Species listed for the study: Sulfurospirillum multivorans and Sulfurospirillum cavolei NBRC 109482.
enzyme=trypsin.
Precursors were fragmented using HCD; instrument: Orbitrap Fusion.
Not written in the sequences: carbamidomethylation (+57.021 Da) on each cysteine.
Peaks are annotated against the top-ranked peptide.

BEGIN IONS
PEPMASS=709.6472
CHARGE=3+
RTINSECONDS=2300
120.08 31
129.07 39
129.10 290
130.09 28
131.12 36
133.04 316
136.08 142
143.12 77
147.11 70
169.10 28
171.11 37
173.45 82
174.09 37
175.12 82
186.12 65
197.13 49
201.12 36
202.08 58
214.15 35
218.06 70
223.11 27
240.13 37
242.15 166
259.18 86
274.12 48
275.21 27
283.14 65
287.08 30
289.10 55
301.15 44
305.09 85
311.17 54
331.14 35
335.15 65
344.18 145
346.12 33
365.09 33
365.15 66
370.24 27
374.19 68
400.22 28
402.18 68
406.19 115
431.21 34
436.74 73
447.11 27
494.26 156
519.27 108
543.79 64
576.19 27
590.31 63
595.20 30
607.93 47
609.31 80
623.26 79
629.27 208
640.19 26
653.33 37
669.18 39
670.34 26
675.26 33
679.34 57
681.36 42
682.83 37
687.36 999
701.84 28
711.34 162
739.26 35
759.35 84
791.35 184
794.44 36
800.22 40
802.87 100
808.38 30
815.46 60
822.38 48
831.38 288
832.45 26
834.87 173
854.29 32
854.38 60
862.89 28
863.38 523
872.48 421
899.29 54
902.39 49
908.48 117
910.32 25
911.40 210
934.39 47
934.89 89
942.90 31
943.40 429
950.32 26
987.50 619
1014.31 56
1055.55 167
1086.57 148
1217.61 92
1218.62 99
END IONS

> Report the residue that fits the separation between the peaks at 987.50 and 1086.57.
The step is 99.07; valine (V) has residue mass 99.07 and matches it.

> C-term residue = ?
That is arginine (R).

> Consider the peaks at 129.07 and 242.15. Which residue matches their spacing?
The step is 113.08; leucine or isoleucine (L/I) has residue mass 113.08 and matches it.

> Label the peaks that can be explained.
175.12 = y1, 335.15 = y2, 406.19 = y3, 519.27 = y4, 590.31 = y5, 687.36 = y6, 344.18 = y6(2+), 815.46 = y7, 872.48 = y8, 436.74 = y8(2+), 987.50 = y9, 494.26 = y9(2+), 1086.57 = y10, 543.79 = y10(2+), 1217.61 = y11, 609.31 = y11(2+), 682.83 = y12(2+), 711.34 = y13(2+), 791.35 = y14(2+), 834.87 = y15(2+), 863.38 = y16(2+), 943.40 = y17(2+), 629.27 = y17(3+), 129.07 = b2, 242.15 = b3, 402.18 = b4, 910.32 = b9, 670.34 = y6-17, 679.34 = y13-64(2+), 759.35 = y14-64(2+), 802.87 = y15-64(2+), 831.38 = y16-64(2+), 854.38 = y16-18(2+), 911.40 = y17-64(2+), 934.39 = y17-18(2+), 934.89 = y17-17(2+), 214.15 = a3, 374.19 = a4, 143.12 = GI-28 internal, 169.10 = PA internal, 171.11 = GI internal, 186.12 = GK internal, 218.06 = CG internal, 274.12 = IC internal, 287.08 = CGS-18 internal, 301.15 = N(deam)GK internal, 305.09 = CGS internal, 331.14 = GIC internal, 365.09 = CGM(ox) internal, 400.22 = VN(deam)GK internal, 133.04 = imm(C(cam)), 1218.62 = y11+i

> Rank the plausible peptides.
AGICGSCGM(ox)MVN(deam)GKPALACR
How sure: 99%
Close rivals: nothing close